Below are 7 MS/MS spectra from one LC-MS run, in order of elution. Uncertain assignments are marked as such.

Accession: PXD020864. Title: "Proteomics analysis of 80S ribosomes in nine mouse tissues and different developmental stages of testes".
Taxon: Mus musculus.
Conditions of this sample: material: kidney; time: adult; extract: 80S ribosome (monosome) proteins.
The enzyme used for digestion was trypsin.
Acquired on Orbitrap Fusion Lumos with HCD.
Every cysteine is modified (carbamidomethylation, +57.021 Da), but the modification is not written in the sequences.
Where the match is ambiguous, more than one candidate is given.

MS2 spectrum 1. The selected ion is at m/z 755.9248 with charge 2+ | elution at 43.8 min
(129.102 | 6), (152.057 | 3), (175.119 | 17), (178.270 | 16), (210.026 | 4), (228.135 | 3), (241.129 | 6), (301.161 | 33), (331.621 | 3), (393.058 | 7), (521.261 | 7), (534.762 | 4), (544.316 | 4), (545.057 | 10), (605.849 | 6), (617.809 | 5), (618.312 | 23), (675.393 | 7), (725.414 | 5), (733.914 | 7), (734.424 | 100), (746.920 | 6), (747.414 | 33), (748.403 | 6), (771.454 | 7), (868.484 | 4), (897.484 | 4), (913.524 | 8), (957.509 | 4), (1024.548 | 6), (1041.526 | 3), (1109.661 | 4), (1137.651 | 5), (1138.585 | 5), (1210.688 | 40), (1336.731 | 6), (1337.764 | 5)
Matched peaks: 175.12 (y1 +R), 544.32 (y5), 771.45 (y8 +GAV), 913.52 (y10 +AA), 1210.69 (y13 +PTV), 605.85 (y13++), 301.16 (b2 +(+43.01)-TR), 1024.55 (b11), 1137.65 (b12 +L), 1336.73 (b14 +AQ), 675.39 (y14-NH3++), 746.92 (precursor-H2O++), 747.41 (precursor-NH3++), 228.14 (internal GAV)
Assignment: (+43.01)-TRPTVAAGAVGLAQR, probability 80%
Observed mass: 1509.835 Da

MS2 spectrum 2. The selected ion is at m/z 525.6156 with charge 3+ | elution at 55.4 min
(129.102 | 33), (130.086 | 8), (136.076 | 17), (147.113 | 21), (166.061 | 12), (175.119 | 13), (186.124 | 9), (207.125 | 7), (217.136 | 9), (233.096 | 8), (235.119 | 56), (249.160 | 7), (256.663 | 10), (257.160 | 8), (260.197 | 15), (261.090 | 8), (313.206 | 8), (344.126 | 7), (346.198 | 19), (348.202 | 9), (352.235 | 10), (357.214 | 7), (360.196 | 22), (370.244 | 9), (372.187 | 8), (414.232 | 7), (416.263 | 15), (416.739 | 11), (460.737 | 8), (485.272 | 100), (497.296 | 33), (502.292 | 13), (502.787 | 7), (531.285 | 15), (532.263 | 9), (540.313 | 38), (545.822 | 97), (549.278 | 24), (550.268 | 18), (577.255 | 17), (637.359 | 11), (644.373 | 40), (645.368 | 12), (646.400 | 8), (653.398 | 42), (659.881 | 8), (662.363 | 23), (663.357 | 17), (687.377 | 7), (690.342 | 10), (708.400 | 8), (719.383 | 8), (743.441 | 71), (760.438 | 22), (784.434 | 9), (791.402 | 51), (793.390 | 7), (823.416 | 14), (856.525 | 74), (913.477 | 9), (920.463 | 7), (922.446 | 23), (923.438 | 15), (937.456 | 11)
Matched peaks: 175.12 (y1 +R), 549.28 (y4 +QT(-18.01)Y), 662.36 (y5 +L), 791.40 (y6 +E), 922.45 (y7 +M), 540.31 (b6), 653.40 (b7 +L), 784.43 (b8 +M), 913.48 (b9 +E), 136.08 (imm Y)
Assignment: SGKGPILMELQT(-18.01)YR, probability 35%
Observed mass: 1573.825 Da

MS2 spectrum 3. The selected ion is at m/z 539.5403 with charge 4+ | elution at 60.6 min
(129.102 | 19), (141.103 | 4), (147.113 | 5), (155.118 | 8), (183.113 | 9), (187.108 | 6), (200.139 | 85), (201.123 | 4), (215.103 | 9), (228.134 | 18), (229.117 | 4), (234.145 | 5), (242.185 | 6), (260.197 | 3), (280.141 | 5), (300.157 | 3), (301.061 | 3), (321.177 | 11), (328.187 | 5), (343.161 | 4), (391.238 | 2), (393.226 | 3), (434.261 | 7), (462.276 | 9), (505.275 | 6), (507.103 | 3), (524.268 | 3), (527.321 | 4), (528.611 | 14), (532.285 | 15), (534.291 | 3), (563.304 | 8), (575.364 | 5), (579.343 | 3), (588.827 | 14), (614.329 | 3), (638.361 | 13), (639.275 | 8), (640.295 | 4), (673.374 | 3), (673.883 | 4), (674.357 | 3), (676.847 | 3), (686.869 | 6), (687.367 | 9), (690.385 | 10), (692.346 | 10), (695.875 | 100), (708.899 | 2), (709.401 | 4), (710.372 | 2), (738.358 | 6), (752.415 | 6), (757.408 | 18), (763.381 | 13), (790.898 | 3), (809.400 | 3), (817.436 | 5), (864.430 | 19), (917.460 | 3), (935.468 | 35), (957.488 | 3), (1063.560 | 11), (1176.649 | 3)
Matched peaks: 147.11 (y1 +K), 260.20 (y2 +I), 391.24 (y3 +M), 462.28 (y4 +A), 575.36 (y5 +I), 690.39 (y6 +D), 673.37 (y13++), 708.90 (y14++ +A), 280.14 (b3 +AAH), 393.23 (b4 +L), 524.27 (b5 +M), 738.36 (b7 +DV), 809.40 (b8 +A), 129.10 (y1-H2O), 242.19 (y2-H2O), 579.34 (y11-NH3++), 709.40 (y14++ M+1)
Assignment: AAHLMDVAGNKTAALDIAMIK selected as M+1, probability 90%
Calculated mass: 2153.1337 Da; Intensity explained: 14%; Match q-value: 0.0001; Observed mass: 2154.132 Da (M+1 peak)

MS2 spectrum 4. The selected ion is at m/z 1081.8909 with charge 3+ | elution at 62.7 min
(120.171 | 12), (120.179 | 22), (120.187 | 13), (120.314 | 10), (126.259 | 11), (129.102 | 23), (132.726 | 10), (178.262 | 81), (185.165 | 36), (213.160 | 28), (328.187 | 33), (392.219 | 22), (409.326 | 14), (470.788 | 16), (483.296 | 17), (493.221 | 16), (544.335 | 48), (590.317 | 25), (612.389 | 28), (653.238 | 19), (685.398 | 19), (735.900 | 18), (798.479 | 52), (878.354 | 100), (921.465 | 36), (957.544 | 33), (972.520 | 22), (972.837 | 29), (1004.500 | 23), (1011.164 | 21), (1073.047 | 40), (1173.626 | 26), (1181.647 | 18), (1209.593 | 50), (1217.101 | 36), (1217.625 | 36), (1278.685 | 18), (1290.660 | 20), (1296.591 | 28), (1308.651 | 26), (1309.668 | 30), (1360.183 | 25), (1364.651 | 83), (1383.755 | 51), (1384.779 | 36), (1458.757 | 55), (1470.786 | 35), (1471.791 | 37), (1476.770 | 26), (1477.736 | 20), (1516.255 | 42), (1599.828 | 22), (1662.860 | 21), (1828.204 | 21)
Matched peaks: 957.54 (y8), 1173.63 (y10 +SE), 1383.76 (y12 +PL), 1470.79 (y13 +S), 735.90 (y13++), 1599.83 (y14 +E), 1217.10 (y22++), 1309.67 (y24++ +GK), 1360.18 (y25++ +T), 213.16 (b2 +VI), 328.19 (b3 +D), 921.47 (b18-H2O++), 185.17 (a2), 483.30 (internal PVTGK), 1471.79 (y13 M+1)
Assignment: VIDPVTGKPCAGTAYLESPLSEPREELKVS selected as M+1, probability 90%
Calculated mass: 3241.6540 Da; Intensity explained: 28%; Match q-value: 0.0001; Observed mass: 3242.651 Da (M+1 peak)

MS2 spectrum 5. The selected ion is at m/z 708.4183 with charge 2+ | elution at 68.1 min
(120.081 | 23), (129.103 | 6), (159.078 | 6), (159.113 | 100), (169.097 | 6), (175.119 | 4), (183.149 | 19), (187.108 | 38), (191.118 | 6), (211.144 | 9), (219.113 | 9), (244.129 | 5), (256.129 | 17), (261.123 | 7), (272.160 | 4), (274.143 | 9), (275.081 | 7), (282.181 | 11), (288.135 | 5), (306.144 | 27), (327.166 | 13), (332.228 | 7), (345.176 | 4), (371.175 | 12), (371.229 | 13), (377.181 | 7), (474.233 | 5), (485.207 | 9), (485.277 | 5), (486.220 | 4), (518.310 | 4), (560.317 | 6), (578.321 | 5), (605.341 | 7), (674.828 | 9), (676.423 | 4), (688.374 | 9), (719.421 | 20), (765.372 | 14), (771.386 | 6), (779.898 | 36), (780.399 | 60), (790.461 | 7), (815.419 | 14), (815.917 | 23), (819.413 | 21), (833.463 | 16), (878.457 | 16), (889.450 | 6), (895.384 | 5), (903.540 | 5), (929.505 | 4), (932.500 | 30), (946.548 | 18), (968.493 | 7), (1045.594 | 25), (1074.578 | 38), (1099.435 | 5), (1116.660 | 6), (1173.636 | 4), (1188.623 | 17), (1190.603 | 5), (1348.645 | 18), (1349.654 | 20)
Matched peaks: 175.12 (y1 +R), 719.42 (y5), 833.46 (y6 +N), 946.55 (y7 +L), 1116.66 (y9 +AV), 187.11 (b2 +VS), 371.23 (b4 +LA), 605.34 (y4-NH3), 169.10 (b2-H2O), 282.18 (b3-H2O), 159.11 (a2), 272.16 (internal SLA)
Assignment: VSLAVLNPYIK(+43.01)R, probability 90%
Calculated mass: 1414.8296 Da; Intensity explained: 27%; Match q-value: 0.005; Observed mass: 1414.822 Da

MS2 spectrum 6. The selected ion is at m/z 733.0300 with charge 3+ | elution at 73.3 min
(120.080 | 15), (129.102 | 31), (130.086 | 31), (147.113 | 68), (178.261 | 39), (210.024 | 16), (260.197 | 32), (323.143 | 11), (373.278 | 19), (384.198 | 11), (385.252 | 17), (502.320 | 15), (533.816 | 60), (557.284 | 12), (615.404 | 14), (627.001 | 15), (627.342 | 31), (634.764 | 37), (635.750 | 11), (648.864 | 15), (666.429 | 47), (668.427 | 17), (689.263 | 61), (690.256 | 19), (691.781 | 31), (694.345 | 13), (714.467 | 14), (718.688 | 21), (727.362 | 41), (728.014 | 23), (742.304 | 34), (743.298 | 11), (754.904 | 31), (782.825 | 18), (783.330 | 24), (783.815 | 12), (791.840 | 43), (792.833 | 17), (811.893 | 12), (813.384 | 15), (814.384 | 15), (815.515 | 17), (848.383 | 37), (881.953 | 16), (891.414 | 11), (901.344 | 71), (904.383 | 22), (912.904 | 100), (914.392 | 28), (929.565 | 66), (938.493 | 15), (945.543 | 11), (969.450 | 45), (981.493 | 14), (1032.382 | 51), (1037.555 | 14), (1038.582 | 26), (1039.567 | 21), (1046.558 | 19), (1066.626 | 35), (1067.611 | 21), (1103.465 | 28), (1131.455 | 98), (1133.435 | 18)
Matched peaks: 147.11 (y1 +K), 260.20 (y2 +I), 373.28 (y3 +L), 502.32 (y4 +E), 615.40 (y5 +L), 714.47 (y6 +V), 815.52 (y7 +T), 929.57 (y8 +N), 1066.63 (y9 +H), 533.82 (y9++), 648.86 (y11++ +MV), 754.90 (y13++ +PD), 689.26 (b5), 901.34 (b7 +PD), 1032.38 (b8 +M), 1131.46 (b9 +V), 634.76 (b10++ +H), 691.78 (b11++ +N), 742.30 (b12++ +T), 791.84 (b13++ +V), 848.38 (b14++ +L), 912.90 (b15++ +E), 969.45 (b16++ +L), 129.10 (y1-H2O), 130.09 (y1-NH3), 881.95 (y15-NH3++), 782.83 (b13-H2O++), 783.33 (b13-NH3++), 904.38 (b15-NH3++), 1103.47 (a9), 727.36 (precursor-NH3+++)
Assignment: (+43.01)-CDVRDPDMVHNTVLELIK, probability 50%
Observed mass: 2196.068 Da

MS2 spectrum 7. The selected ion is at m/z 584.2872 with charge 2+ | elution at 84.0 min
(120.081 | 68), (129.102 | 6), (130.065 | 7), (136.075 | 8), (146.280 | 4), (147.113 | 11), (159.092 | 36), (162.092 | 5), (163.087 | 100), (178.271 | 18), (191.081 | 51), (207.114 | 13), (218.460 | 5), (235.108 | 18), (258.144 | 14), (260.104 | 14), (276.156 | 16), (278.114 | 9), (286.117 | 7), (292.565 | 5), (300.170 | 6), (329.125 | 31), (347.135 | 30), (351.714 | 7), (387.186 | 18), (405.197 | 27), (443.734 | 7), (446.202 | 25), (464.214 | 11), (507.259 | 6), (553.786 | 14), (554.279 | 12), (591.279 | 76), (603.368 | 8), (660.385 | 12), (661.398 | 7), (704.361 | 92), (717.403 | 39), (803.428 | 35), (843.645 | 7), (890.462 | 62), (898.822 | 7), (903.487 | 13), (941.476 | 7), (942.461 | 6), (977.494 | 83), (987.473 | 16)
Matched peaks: 147.11 (y1 +K), 276.16 (y2 +E), 405.20 (y3 +E), 591.28 (y4 +W), 704.36 (y5 +L), 803.43 (y6 +V), 890.46 (y7 +S), 977.49 (y8 +S), 191.08 (b1 +(+43.01)-F), 278.11 (b2 +S), 464.21 (b4 +SV), 129.10 (y1-H2O), 258.14 (y2-H2O), 387.19 (y3-H2O), 260.10 (b2-H2O), 347.14 (b3-H2O), 446.20 (b4-H2O), 163.09 (a1), 300.17 (internal LW), 120.08 (imm F), 159.09 (imm W)
Assignment: (+43.01)-FSSVLWEEK, probability 90%
Calculated mass: 1166.5608 Da; Intensity explained: 73%; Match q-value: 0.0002; Observed mass: 1166.560 Da